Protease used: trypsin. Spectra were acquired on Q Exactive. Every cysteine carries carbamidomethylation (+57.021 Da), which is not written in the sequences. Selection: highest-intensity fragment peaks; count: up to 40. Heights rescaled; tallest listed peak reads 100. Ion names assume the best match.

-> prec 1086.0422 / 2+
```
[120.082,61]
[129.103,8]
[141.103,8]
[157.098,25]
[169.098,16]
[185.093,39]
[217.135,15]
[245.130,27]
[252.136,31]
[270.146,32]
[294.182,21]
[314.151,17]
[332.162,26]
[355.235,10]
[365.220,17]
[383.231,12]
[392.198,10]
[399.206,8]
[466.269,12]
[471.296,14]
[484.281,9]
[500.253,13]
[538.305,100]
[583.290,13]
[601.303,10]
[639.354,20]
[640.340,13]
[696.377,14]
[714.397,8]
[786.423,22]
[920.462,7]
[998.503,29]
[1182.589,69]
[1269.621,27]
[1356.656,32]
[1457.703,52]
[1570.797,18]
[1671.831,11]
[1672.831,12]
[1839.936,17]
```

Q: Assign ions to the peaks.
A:
  294.182 y2
  538.305 y4
  639.354 y5
  786.423 y6
  998.503 y8
  1182.589 y10
  1269.621 y11
  1356.656 y12
  1457.703 y13
  1570.797 y14
  1671.831 y15
  1839.936 y17
  920.462 y17(2+)
  185.093 b2
  332.162 b3
  500.253 b5
  601.303 b6
  129.103 y1-H2O
  314.151 b3-H2O
  583.290 b6-H2O
  696.377 b7-H2O
  157.098 a2
  141.103 int. PA-CO
  169.098 int. PA
  217.135 int. PF-CO
  245.130 int. PF
  252.136 int. PAT-H2O
  270.146 int. PAT
  383.231 int. PATI
  392.198 int. PFF
  484.281 int. PATIT
  120.082 Imm-F
  1672.831 y15 M+1

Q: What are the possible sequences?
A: SPFPATITSSPSPDFTPFFK
Estimated probability: 99%

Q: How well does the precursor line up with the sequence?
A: theoretical_mz=1086.0384; error=+3.5 ppm.